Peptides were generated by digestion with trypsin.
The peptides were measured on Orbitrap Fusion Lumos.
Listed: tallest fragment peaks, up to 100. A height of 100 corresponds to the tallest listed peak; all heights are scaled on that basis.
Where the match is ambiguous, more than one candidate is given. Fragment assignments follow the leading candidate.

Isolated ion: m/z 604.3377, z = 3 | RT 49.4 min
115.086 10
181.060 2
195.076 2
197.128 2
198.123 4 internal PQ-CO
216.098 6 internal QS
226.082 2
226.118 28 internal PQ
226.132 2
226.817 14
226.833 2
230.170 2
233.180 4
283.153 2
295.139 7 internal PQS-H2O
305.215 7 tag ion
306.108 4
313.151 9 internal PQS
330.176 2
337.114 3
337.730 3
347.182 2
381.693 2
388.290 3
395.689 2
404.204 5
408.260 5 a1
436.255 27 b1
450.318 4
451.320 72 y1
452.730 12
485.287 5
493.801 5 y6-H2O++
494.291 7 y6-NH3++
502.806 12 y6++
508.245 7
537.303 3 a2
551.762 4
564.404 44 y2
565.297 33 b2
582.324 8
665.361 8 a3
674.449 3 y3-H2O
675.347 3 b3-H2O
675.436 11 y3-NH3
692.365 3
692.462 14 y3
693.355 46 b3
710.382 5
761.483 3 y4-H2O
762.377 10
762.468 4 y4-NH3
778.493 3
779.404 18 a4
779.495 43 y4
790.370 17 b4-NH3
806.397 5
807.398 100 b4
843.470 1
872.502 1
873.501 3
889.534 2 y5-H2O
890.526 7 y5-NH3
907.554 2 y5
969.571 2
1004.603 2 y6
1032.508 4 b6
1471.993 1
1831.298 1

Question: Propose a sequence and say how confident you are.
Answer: (tmtpro)-MEQNPQSQLK(tmtpro) (very high, 99%)

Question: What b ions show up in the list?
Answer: b1, b2, b3, b4 and b6.

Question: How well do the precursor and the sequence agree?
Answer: The error is +0.5 ppm relative to the theoretical m/z of 604.3374.

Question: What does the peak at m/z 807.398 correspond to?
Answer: At m/z 807.398: b4, corresponding to the first 4 residues (MEQN), charge 1+.